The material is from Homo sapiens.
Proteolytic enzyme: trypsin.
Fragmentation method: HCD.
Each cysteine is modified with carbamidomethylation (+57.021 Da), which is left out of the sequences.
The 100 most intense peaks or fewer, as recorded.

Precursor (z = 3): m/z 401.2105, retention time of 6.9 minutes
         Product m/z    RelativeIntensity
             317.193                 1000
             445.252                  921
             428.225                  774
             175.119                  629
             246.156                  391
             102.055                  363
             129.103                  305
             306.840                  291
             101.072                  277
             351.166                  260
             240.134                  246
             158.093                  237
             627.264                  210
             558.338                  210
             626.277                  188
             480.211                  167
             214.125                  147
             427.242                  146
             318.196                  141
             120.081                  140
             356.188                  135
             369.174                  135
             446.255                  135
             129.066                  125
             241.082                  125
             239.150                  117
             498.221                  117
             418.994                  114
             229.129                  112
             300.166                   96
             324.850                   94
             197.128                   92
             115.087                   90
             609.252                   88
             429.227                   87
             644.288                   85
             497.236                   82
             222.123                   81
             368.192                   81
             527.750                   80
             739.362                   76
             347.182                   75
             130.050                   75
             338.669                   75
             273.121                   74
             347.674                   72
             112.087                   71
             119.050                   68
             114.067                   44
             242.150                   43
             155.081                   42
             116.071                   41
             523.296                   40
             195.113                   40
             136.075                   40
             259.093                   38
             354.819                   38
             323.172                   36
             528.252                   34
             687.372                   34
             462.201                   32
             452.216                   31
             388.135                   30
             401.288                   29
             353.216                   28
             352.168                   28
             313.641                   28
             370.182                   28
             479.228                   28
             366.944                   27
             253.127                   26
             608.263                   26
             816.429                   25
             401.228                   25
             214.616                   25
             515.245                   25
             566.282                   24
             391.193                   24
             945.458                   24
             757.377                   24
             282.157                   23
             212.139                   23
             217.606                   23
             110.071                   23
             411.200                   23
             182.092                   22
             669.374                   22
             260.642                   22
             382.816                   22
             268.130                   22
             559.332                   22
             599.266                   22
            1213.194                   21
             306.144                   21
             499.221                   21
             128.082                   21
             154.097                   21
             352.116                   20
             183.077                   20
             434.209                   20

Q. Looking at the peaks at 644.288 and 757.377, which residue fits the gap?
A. They sit 113.089 apart, and that matches leucine or isoleucine (L/I) (residue mass 113.084).

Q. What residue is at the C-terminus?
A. That is arginine (R).

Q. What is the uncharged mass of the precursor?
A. Neutral mass = 3 × (m/z − 1.00728) = 1200.610 Da.

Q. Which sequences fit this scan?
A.
#1 QKEEELQAAR, probability 99%

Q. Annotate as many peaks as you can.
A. 175.12 -> y1; 246.16 -> y2; 317.19 -> y3; 445.25 -> y4; 558.34 -> y5; 687.37 -> y6; 816.43 -> y7; 945.46 -> y8; 515.25 -> b4; 644.29 -> b5; 757.38 -> b6; 158.09 -> y1-NH3; 229.13 -> y2-NH3; 300.17 -> y3-NH3; 427.24 -> y4-H2O; 428.23 -> y4-NH3; 214.62 -> y4-NH3++; 669.37 -> y6-H2O; 239.15 -> b2-H2O; 240.13 -> b2-NH3; 120.08 -> b2-H2O++; 368.19 -> b3-H2O; 369.17 -> b3-NH3; 497.24 -> b4-H2O; 498.22 -> b4-NH3; 626.28 -> b5-H2O; 627.26 -> b5-NH3; 313.64 -> b5-H2O++; 739.36 -> b6-H2O; 101.07 -> a1; 241.08 -> internal EE-H2O; 242.15 -> internal LQ; 259.09 -> internal EE; 388.14 -> internal EEE; 102.06 -> E immonium; 112.09 -> R-NH3 immonium; 318.20 -> y3 M+1; 429.23 -> y4-NH3 M+1; 446.26 -> y4 M+1; 499.22 -> b4-NH3 M+1

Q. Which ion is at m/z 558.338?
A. m/z 558.338, ion y5, the last 5 residues (LQAAR), charge 1+.